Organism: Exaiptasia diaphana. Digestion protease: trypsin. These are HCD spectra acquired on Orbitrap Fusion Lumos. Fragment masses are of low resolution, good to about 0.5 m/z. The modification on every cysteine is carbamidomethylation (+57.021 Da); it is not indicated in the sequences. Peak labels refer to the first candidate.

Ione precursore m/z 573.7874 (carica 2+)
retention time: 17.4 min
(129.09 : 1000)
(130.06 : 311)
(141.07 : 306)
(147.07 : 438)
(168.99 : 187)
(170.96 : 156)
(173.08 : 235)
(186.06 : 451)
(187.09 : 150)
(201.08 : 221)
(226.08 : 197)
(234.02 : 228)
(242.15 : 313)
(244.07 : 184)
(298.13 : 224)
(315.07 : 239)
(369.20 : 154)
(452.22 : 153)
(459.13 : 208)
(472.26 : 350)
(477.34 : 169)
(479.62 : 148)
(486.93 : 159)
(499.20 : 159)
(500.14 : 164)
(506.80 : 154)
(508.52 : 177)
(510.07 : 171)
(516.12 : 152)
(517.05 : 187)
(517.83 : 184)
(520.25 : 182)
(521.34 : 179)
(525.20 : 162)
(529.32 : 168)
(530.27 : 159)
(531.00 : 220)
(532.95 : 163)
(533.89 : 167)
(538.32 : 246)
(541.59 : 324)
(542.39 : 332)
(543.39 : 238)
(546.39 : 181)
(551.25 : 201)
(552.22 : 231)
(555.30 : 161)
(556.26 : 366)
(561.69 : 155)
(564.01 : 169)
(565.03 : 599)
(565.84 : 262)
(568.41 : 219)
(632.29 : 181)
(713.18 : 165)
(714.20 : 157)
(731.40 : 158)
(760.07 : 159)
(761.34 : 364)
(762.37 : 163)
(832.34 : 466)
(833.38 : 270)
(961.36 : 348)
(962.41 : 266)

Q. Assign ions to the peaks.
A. 129.09 (y1-H2O); 147.07 (y1); 168.99 (b2-NH3); 186.06 (b2); 298.13 (b3-NH3); 315.07 (b3); 538.32 (y9^2+); 565.03 (precursor-H2O^2+); 632.29 (y5); 761.34 (y6); 762.37 (y6 iso1); 832.34 (y7); 833.38 (y7 iso1); 961.36 (y8); 962.41 (y8 iso1)

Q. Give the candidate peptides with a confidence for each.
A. ANEAEDELKK (secure)

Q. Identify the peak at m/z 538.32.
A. You are looking at y9^2+ at m/z 538.32, which corresponds to the last 9 residues (NEAEDELKK), charge 2+.

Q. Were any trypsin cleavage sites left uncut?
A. The sequence shows 1: after K9.